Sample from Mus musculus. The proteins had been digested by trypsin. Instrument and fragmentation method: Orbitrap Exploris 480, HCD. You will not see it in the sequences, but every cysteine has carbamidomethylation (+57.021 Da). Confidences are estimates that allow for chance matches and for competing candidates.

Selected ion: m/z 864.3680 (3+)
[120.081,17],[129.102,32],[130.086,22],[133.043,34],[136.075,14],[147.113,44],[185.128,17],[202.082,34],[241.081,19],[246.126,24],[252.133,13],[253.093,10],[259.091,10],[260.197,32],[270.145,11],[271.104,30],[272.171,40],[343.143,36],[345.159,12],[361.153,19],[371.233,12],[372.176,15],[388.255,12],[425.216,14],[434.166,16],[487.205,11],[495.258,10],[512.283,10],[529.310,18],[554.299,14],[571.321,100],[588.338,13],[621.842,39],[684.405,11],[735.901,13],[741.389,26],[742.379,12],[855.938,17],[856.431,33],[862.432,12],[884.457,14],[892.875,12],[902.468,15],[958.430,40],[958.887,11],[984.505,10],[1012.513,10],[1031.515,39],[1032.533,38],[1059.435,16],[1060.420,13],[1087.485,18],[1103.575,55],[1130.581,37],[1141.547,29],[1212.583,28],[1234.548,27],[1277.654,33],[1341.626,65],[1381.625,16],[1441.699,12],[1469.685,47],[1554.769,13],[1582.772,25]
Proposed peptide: LSCIAMMCNEFFEGCPDKEPR
Estimated probability: 99%
Modified residues: only the fixed ones
Share of listed intensity explained: 22%
Bond coverage: 10 of 20
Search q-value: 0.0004
From protein: Protein S100-A4 (S100a4, P07091)
Protein positions: 79-99
Organism: Mus musculus
Cleavage: one end was not made by the enzyme
Peak annotations: 272.171 is y2+, 529.310 is y4+, 741.389 is y6+, 958.430 is y8+, 1087.485 is y9+, 1234.548 is y10+, 1381.625 is y11+, 892.875 is y14++, 1059.435 is y17++, 361.153 is b3+, 512.283 is y4-NH3+, 343.143 is b3-H2O+, 120.081 is F immonium, 133.043 is C(cam) immonium